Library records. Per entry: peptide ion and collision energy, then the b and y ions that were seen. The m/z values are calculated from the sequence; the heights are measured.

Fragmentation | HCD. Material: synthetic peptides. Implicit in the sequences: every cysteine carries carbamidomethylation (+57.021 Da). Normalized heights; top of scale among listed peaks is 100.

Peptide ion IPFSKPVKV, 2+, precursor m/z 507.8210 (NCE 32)
mass 118.086 | i 2 | annotation y1
mass 211.144 | i 7 | annotation b2
mass 246.181 | i 11 | annotation y2
mass 358.213 | i 1 | annotation b3
mass 402.753 | i 4 | annotation y7++
mass 442.302 | i 15 | annotation y4
mass 449.281 | i 2 | annotation b8++
mass 451.279 | i 100 | annotation y8++
mass 570.397 | i 4 | annotation y5
mass 573.340 | i 2 | annotation b5
mass 657.429 | i 18 | annotation y6
mass 769.461 | i 2 | annotation b7
mass 804.498 | i 26 | annotation y7
mass 901.551 | i 17 | annotation y8

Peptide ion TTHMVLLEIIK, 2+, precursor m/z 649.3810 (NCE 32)
mass 147.113 | i 28 | annotation y1
mass 203.103 | i 4 | annotation b2
mass 260.197 | i 23 | annotation y2
mass 340.162 | i 36 | annotation b3
mass 373.281 | i 10 | annotation y3
mass 463.244 | i 3 | annotation b8++
mass 471.202 | i 18 | annotation b4
mass 502.324 | i 8 | annotation y4
mass 548.333 | i 100 | annotation y9++
mass 570.270 | i 15 | annotation b5
mass 598.857 | i 10 | annotation y10++
mass 615.408 | i 9 | annotation y5
mass 683.354 | i 13 | annotation b6
mass 728.492 | i 19 | annotation y6
mass 796.439 | i 9 | annotation b7
mass 827.560 | i 38 | annotation y7
mass 925.481 | i 30 | annotation b8
mass 958.601 | i 40 | annotation y8
mass 1038.565 | i 10 | annotation b9
mass 1095.659 | i 10 | annotation y9
mass 1151.649 | i 1 | annotation b10

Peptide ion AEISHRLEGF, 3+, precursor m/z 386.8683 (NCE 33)
mass 166.086 | i 64 | annotation y1
mass 201.087 | i 27 | annotation b2
mass 223.108 | i 24 | annotation y2
mass 347.685 | i 4 | annotation b6++
mass 379.701 | i 31 | annotation y6++
mass 423.217 | i 31 | annotation y7++
mass 468.749 | i 3 | annotation b8++
mass 479.759 | i 6 | annotation y8++
mass 497.259 | i 2 | annotation b9++
mass 544.280 | i 3 | annotation y9++
mass 621.336 | i 34 | annotation y5
mass 694.363 | i 3 | annotation b6
mass 758.394 | i 36 | annotation y6
mass 845.426 | i 100 | annotation y7

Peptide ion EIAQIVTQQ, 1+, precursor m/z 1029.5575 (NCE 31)
mass 147.076 | i 12 | annotation y1
mass 243.134 | i 30 | annotation b2
mass 275.135 | i 17 | annotation y2
mass 314.171 | i 17 | annotation b3
mass 376.183 | i 22 | annotation y3
mass 442.230 | i 100 | annotation b4
mass 475.251 | i 13 | annotation y4
mass 555.314 | i 59 | annotation b5
mass 588.335 | i 4 | annotation y5
mass 654.382 | i 14 | annotation b6
mass 755.430 | i 8 | annotation b7

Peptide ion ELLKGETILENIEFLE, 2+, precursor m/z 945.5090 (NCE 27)
mass 148.060 | i 14 | annotation y1
mass 243.134 | i 28 | annotation b2
mass 261.145 | i 63 | annotation y2
mass 356.218 | i 11 | annotation b3
mass 408.213 | i 37 | annotation y3
mass 484.313 | i 5 | annotation b4
mass 499.300 | i 4 | annotation b9++
mass 537.255 | i 24 | annotation y4
mass 541.334 | i 3 | annotation b5
mass 563.821 | i 14 | annotation b10++
mass 620.843 | i 62 | annotation b11++
mass 650.340 | i 6 | annotation y5
mass 670.377 | i 16 | annotation b6
mass 677.385 | i 65 | annotation b12++
mass 741.906 | i 100 | annotation b13++
mass 764.383 | i 7 | annotation y6
mass 771.425 | i 16 | annotation b7
mass 815.440 | i 47 | annotation b14++
mass 871.982 | i 32 | annotation b15++
mass 884.509 | i 46 | annotation b8
mass 893.425 | i 7 | annotation y7
mass 997.593 | i 33 | annotation b9
mass 1006.509 | i 12 | annotation y8
mass 1119.593 | i 2 | annotation y9
mass 1126.635 | i 33 | annotation b10
mass 1240.678 | i 30 | annotation b11
mass 1353.762 | i 27 | annotation b12
mass 1406.705 | i 2 | annotation y12
mass 1482.805 | i 42 | annotation b13
mass 1534.800 | i 3 | annotation y13
mass 1629.873 | i 18 | annotation b14

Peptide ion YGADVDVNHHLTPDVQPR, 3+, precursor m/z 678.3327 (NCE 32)
mass 175.119 | i 4 | annotation y1
mass 221.092 | i 99 | annotation b2
mass 272.172 | i 14 | annotation y2
mass 292.129 | i 21 | annotation b3
mass 356.193 | i 15 | annotation y6++
mass 400.230 | i 9 | annotation y3
mass 406.717 | i 2 | annotation y7++
mass 407.156 | i 32 | annotation b4
mass 499.299 | i 69 | annotation y4
mass 506.225 | i 5 | annotation b5
mass 531.788 | i 15 | annotation y9++
mass 554.744 | i 6 | annotation b10++
mass 600.318 | i 18 | annotation y10++
mass 611.286 | i 5 | annotation b11++
mass 614.326 | i 9 | annotation y5
mass 621.251 | i 4 | annotation b6
mass 657.339 | i 18 | annotation y11++
mass 661.810 | i 5 | annotation b12++
mass 706.873 | i 31 | annotation y12++
mass 711.378 | i 98 | annotation y6
mass 764.387 | i 72 | annotation y13++
mass 812.426 | i 69 | annotation y7
mass 813.921 | i 48 | annotation y14++
mass 817.384 | i 9 | annotation b15++
mass 871.434 | i 58 | annotation y15++
mass 906.953 | i 42 | annotation y16++
mass 925.510 | i 61 | annotation y8
mass 935.464 | i 100 | annotation y17++
mass 971.422 | i 4 | annotation b9
mass 1062.569 | i 44 | annotation y9
mass 1108.481 | i 4 | annotation b10
mass 1199.628 | i 9 | annotation y10
mass 1313.671 | i 7 | annotation y11

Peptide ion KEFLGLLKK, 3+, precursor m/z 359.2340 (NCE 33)
mass 147.113 | i 61 | annotation y1
mass 194.650 | i 9 | annotation y3++
mass 251.192 | i 3 | annotation y4++
mass 258.145 | i 21 | annotation b2
mass 275.208 | i 100 | annotation y2
mass 279.702 | i 6 | annotation y5++
mass 336.244 | i 3 | annotation y6++
mass 388.292 | i 76 | annotation y3
mass 405.213 | i 91 | annotation b3
mass 465.295 | i 6 | annotation b8++
mass 501.376 | i 18 | annotation y4
mass 518.297 | i 6 | annotation b4
mass 558.397 | i 67 | annotation y5
mass 575.319 | i 24 | annotation b5
mass 671.481 | i 18 | annotation y6
mass 688.403 | i 6 | annotation b6

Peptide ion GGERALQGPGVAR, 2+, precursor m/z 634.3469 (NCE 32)
mass 175.119 | i 97 | annotation y1
mass 244.093 | i 4 | annotation b3
mass 246.156 | i 16 | annotation y2
mass 385.201 | i 3 | annotation b8++
mass 400.194 | i 35 | annotation b4
mass 462.238 | i 22 | annotation b10++
mass 471.231 | i 11 | annotation b5
mass 499.299 | i 28 | annotation y5
mass 511.773 | i 10 | annotation b11++
mass 512.804 | i 85 | annotation y10++
mass 547.291 | i 5 | annotation b12++
mass 556.320 | i 100 | annotation y6
mass 584.315 | i 21 | annotation b6
mass 684.379 | i 67 | annotation y7
mass 712.374 | i 47 | annotation b7
mass 769.395 | i 32 | annotation b8
mass 797.463 | i 45 | annotation y8
mass 868.500 | i 74 | annotation y9
mass 923.469 | i 30 | annotation b10
mass 1022.538 | i 30 | annotation b11
mass 1093.575 | i 54 | annotation b12

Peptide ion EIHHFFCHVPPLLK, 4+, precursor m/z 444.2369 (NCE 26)
mass 147.113 | i 7 | annotation y1
mass 173.089 | i 1 | annotation b4+++
mass 235.670 | i 1 | annotation y4++
mass 260.197 | i 6 | annotation y2
mass 284.197 | i 66 | annotation y5++
mass 333.731 | i 2 | annotation y6++
mass 370.164 | i 2 | annotation b8+++
mass 373.281 | i 3 | annotation y3
mass 380.193 | i 2 | annotation b3
mass 470.334 | i 31 | annotation y4
mass 482.276 | i 1 | annotation y8++
mass 511.271 | i 7 | annotation y12+++
mass 517.252 | i 1 | annotation b4
mass 554.743 | i 21 | annotation b8++
mass 555.810 | i 1 | annotation y9++
mass 567.386 | i 100 | annotation y5
mass 604.277 | i 5 | annotation b9++
mass 629.344 | i 2 | annotation y10++
mass 652.803 | i 2 | annotation b10++
mass 666.455 | i 2 | annotation y6
mass 697.874 | i 1 | annotation y11++
mass 811.389 | i 1 | annotation b6
mass 971.419 | i 6 | annotation b7

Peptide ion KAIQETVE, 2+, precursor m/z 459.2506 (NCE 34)
mass 148.060 | i 100 | annotation y1
mass 200.139 | i 3 | annotation b2
mass 247.129 | i 16 | annotation y2
mass 285.666 | i 2 | annotation b5++
mass 313.223 | i 9 | annotation b3
mass 336.190 | i 4 | annotation b6++
mass 441.282 | i 4 | annotation b4
mass 570.325 | i 12 | annotation b5
mass 671.372 | i 18 | annotation b6
mass 770.441 | i 8 | annotation b7

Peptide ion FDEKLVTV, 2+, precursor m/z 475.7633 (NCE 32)
mass 118.086 | i 74 | annotation y1
mass 219.134 | i 100 | annotation y2
mass 263.103 | i 43 | annotation b2
mass 392.145 | i 17 | annotation b3
mass 520.240 | i 20 | annotation b4
mass 559.381 | i 10 | annotation y5
mass 633.324 | i 48 | annotation b5
mass 688.424 | i 17 | annotation y6
mass 732.393 | i 37 | annotation b6
mass 803.451 | i 23 | annotation y7
mass 833.440 | i 15 | annotation b7

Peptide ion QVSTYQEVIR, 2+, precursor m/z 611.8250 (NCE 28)
mass 175.119 | i 14 | annotation y1
mass 228.134 | i 23 | annotation b2
mass 288.203 | i 12 | annotation y2
mass 315.166 | i 4 | annotation b3
mass 322.690 | i 1 | annotation y5++
mass 387.271 | i 12 | annotation y3
mass 404.222 | i 8 | annotation y6++
mass 454.745 | i 5 | annotation y7++
mass 498.261 | i 4 | annotation y8++
mass 516.314 | i 23 | annotation y4
mass 644.373 | i 48 | annotation y5
mass 807.436 | i 38 | annotation y6
mass 908.484 | i 18 | annotation y7
mass 995.516 | i 100 | annotation y8
mass 1094.584 | i 4 | annotation y9

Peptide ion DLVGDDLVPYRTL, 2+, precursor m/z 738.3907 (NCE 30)
mass 229.118 | i 39 | annotation b2
mass 328.187 | i 10 | annotation b3
mass 385.208 | i 2 | annotation b4
mass 389.251 | i 2 | annotation y3
mass 500.235 | i 9 | annotation b5
mass 552.314 | i 1 | annotation y4
mass 615.262 | i 5 | annotation b6
mass 649.367 | i 100 | annotation y5
mass 728.346 | i 8 | annotation b7
mass 748.435 | i 18 | annotation y6
mass 827.415 | i 2 | annotation b8
mass 861.519 | i 10 | annotation y7
mass 976.546 | i 8 | annotation y8
mass 1091.573 | i 4 | annotation y9
mass 1148.595 | i 31 | annotation y10
mass 1247.663 | i 4 | annotation y11